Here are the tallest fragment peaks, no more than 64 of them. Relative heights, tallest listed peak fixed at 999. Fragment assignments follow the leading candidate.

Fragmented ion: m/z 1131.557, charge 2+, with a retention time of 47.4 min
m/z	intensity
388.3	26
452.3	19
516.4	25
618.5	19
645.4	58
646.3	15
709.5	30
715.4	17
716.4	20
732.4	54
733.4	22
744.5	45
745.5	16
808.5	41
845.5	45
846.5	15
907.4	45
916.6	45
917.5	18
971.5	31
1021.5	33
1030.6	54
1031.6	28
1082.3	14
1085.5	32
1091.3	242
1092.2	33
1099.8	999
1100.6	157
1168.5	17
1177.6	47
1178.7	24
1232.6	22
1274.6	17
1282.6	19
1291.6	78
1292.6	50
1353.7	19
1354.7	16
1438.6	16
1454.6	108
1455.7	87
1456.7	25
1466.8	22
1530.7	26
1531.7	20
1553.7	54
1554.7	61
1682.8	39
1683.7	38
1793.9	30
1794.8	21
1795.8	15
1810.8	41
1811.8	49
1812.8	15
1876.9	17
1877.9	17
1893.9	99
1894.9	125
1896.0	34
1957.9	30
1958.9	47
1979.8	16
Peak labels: b3 = 709.5, y6 = 732.4, y6 13C = 733.4, b4 = 808.5, y7 = 845.5, y7 13C = 846.5, y8 = 916.6, y8 13C = 917.5, b5 = 971.5, y9 = 1030.6, y9 13C = 1031.6, b6 = 1085.5, y10 = 1177.6, y10 13C = 1178.7, b7 = 1232.6, y11 = 1291.6, y11 13C = 1292.6, y12 = 1454.6, y12 13C = 1455.7, b10 = 1530.7, b10 13C = 1531.7, y13 = 1553.7, y13 13C = 1554.7, y14 = 1682.8, y14 13C = 1683.7, y15-NH3 = 1793.9, y15-NH3 13C = 1794.8, y15 = 1810.8, y15 13C = 1811.8, b14-NH3 = 1957.9
Top hit: (itraq8)-M(ox)QEVYNFNAINNSEIR, probability 99%
Chemical formula: C90[13C]7H152N27[15N]O32S | Monoisotopic mass: 2261.1053 Da | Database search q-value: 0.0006 | Order not shown by the fragments: N11-R16

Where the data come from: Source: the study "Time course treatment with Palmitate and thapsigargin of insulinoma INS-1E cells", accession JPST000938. Organism: Rattus rattus. Sample conditions: material: INS-1E insulinoma cells; strain: INS-1E. Enzyme used for proteolysis: trypsin. Fragmentation by CID; spectra measured on LTQ Orbitrap Velos. Expect fragment mass errors of up to 0.5 m/z.